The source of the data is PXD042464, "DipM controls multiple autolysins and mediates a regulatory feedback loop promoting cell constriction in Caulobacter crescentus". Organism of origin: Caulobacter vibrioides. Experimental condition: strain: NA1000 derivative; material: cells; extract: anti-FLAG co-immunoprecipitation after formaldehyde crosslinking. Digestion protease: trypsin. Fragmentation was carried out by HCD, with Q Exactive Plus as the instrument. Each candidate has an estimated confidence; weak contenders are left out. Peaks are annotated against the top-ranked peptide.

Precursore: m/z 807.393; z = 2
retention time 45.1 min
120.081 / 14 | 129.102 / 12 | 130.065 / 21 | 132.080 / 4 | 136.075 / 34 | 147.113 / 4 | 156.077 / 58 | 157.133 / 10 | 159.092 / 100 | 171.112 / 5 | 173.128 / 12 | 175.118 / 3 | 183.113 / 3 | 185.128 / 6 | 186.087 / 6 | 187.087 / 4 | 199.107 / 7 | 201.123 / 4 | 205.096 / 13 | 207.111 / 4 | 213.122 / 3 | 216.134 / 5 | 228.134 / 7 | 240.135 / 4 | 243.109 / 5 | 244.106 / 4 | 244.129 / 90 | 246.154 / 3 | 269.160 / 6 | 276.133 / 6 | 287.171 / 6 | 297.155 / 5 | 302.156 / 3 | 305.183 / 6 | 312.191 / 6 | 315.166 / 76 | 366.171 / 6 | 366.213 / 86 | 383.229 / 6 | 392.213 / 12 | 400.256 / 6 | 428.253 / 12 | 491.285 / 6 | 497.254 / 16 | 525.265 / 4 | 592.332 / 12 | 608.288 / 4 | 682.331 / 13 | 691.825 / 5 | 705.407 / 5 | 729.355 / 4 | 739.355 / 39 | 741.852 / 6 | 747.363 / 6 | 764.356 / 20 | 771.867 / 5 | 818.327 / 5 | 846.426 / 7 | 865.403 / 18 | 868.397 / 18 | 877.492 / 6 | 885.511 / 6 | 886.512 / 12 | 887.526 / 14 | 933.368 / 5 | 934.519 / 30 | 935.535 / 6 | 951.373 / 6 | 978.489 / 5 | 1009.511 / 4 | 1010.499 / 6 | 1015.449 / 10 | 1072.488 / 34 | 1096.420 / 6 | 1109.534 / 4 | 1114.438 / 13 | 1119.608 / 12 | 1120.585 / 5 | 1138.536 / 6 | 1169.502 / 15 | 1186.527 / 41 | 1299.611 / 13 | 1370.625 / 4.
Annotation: 156.077 -> y1, 269.160 -> y2, 366.213 -> y3, 497.254 -> y4, 682.331 -> y6, 739.355 -> y7, 868.397 -> y8, 1072.488 -> y10, 1186.527 -> y11, 1299.611 -> y12, 244.129 -> b3, 315.166 -> b4, 428.253 -> b5, 608.288 -> y5-NH3, 1169.502 -> y11-NH3, 297.155 -> b4-H2O, 525.265 -> b6-NH3, 729.355 -> b8-NH3, 216.134 -> a3, 287.171 -> a4, 400.256 -> a5, 157.133 -> int(AI-CO), 171.112 -> int(VA), 185.128 -> int(AI), 186.087 -> int(GQ), 205.096 -> int(GF), 228.134 -> int(IN), 243.109 -> int(GGQ), 120.081 -> immonium F
Interpretation: SGVAINGFEGGQMPLH, probability 0.99
Modified residues: none | Molecular formula: C70H108N20O22S | Calculated monoisotopic mass: 1612.7668 Da | Matched intensity: 54% | Cleavages seen: 11 of 15 | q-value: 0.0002 | Protein match: Large ribosomal subunit protein uL15 (rplO, B8H4F3) | Residues: 43-58 | Specificity: one end was not made by the enzyme